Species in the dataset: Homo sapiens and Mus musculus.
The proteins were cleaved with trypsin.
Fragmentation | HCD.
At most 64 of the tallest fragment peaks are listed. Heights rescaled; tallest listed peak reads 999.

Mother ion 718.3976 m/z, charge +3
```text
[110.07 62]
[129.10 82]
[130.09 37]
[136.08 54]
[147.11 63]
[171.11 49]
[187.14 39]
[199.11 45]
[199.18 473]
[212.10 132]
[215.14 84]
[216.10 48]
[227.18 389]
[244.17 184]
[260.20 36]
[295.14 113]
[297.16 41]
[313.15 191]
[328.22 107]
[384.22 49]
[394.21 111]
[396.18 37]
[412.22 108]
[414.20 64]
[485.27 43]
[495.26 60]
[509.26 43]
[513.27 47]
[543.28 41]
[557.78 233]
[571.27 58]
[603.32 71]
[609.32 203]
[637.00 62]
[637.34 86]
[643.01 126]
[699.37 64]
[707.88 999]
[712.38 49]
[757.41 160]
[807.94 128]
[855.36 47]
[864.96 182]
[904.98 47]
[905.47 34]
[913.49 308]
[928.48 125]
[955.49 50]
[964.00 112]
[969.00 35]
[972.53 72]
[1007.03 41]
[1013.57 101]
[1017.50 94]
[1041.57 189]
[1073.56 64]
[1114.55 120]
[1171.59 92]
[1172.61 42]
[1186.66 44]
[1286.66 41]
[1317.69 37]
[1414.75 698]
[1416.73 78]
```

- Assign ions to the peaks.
  147.11 -> y1 | 244.17 -> y2 | 972.53 -> y8 | 1186.66 -> y10 | 1317.69 -> y11 | 1414.75 -> y12 | 707.88 -> y12 2+ | 757.41 -> y13 2+ | 807.94 -> y14 2+ | 864.96 -> y15 2+ | 913.49 -> y16 2+ | 609.32 -> y16 3+ | 964.00 -> y17 2+ | 643.01 -> y17 3+ | 227.18 -> b2 | 328.22 -> b3 | 129.10 -> y1-H2O | 130.09 -> y1-NH3 | 699.37 -> y12-NH3 2+ | 904.98 -> y16-NH3 2+ | 199.18 -> a2 | 171.11 -> internal TP-CO | 187.14 -> internal IT-CO | 199.11 -> internal TP | 212.10 -> internal PN | 215.14 -> internal IT | 216.10 -> internal NT | 295.14 -> internal TPN-H2O | 313.15 -> internal TPN | 412.22 -> internal PNTV | 414.20 -> internal TPNT | 136.08 -> imm Y

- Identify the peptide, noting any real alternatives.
  IITPNTVPMLTPRPYSQPK (99%)
Probably co-isolated: SENRVVVSGLPPSGSWQDLK/3 at m/z 719.04, with 260.20 -> y2 | 928.48 -> b9 | 1017.50 -> y9 | 1041.57 -> b10 | 1114.55 -> y10